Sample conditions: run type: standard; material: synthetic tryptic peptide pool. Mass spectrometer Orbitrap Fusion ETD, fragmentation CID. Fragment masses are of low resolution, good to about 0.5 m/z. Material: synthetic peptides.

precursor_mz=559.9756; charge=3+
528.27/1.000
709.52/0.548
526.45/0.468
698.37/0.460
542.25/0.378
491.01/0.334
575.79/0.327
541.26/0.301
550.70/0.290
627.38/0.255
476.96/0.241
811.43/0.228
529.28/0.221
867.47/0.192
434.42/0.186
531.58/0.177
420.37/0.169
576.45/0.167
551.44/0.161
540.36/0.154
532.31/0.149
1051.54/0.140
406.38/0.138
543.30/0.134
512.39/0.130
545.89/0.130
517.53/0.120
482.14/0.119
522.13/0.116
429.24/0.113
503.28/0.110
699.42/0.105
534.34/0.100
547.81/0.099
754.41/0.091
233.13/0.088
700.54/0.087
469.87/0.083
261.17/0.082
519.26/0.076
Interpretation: FLENHLLLAVPHFGA (0.99)
Modifications: none; Chemical formula: C81H120N20O19; Monoisotopic mass: 1676.9039 Da; Matched intensity: 60%; Backbone bonds with an ion: 7 of 14; Precursor neutral mass: 1676.905 Da
Ion assignments: 528.27 is y5 | 627.38 is y6 +V | 698.37 is y7 +A | 811.43 is y8 +L | 406.38 is y8++ | 519.26 is y10++ +LL | 709.52 is y13++ +ENH | 261.17 is b2 +FL | 754.41 is b6 | 867.47 is b7 +L | 434.42 is b7++ | 491.01 is b8++ +L | 1051.54 is b9 +A | 526.45 is b9++ | 575.79 is b10++ +V | 517.53 is b9-H2O++ | 233.13 is a2 | 529.28 is y5 iso1 | 699.42 is y7 iso1